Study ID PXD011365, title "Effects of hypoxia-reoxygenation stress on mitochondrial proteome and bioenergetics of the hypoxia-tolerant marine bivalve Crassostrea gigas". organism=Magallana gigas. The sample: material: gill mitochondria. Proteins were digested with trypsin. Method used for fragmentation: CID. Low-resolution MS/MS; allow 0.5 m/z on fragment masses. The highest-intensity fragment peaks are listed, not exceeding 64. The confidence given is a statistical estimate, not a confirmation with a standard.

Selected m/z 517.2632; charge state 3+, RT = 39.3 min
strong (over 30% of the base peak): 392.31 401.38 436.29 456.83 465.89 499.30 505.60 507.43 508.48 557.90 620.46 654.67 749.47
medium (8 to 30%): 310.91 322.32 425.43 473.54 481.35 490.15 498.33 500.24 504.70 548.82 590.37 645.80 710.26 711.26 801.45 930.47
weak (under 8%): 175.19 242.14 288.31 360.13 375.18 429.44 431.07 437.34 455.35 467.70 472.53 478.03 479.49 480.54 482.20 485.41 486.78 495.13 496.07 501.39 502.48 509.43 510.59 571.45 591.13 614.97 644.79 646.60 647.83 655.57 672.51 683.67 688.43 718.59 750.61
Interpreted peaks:
- 175.19: y1
- 310.91: y5++
- 322.32: y2
- 375.18: y6++
- 392.31: b7-H2O++
- 401.38: b7++
- 436.29: y3
- 437.34: y3 M+1
- 456.83: b8-H2O++
- 465.89: b8++
- 481.35: y8-H2O++
- 490.15: y8++
- 507.43: y4
- 508.48: y4 M+1
- 548.82: b10-H2O++
- 557.90: b10++
- 571.45: b5
- 614.97: b11++
- 620.46: y5
- 672.51: b6
- 688.43: b12++
- 749.47: y6
- 750.61: y6 M+1
- 801.45: b7
- 930.47: b8
Peptide matches:
#1 VRAPM[Oxidation]TEEIANFR, probability 99%
Formula: C66H108N20O21S; Theoretical neutral mass: 1548.7719 Da; Intensity explained: 56%; Bond coverage: 8 of 12; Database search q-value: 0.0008; From protein: NAD(P) transhydrogenase, mitochondrial (CGI_10012611, K1QU53); Species: Magallana gigas; Order not shown by the fragments: V1-M5